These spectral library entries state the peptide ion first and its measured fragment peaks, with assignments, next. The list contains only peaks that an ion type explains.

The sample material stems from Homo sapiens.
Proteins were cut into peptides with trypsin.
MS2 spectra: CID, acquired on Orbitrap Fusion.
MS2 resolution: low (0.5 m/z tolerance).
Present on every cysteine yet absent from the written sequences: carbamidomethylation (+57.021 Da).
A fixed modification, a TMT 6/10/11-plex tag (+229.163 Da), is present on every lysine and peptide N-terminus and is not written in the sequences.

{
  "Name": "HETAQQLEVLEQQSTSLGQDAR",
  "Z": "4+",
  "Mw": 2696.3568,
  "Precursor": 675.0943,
  "x": [246.2,361.3,489.2,546.2,547.2,633.5,659.3,689.9,746.3,747.3,754.5,818.5,847.4,848.2,882.6,934.3,935.3,1011.2,1020.1],
  "int": [904,527,1430,10000,2482,1908,3395,2000,2047,886,1724,3198,1344,458,1646,1200,590,3040,1010],
  "ion": ["y2","y3","y4","y5","y5+i","b9²⁺","y6","b10²⁺","y7","y7+i","b11²⁺","b12²⁺","y8","y8+i","b13²⁺","y9","y9+i","b16-H2O²⁺","b16²⁺"]
}
Conf.: confident

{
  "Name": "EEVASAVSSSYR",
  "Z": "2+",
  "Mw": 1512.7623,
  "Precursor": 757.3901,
  "x": [331.1,359.1,488.2,587.4,588.3,658.3,798.4,816.3,817.3,915.4,1002.5,1003.5,1026.5],
  "int": [4263,3827,10000,8143,3960,7119,4041,7690,4686,4115,8622,4396,4843],
  "ion": ["a1","b1","b2","b3","b3+i","b4","b6-H2O","b6","b6+i","b7","b8","b8+i","y10"]
}
Conf.: confident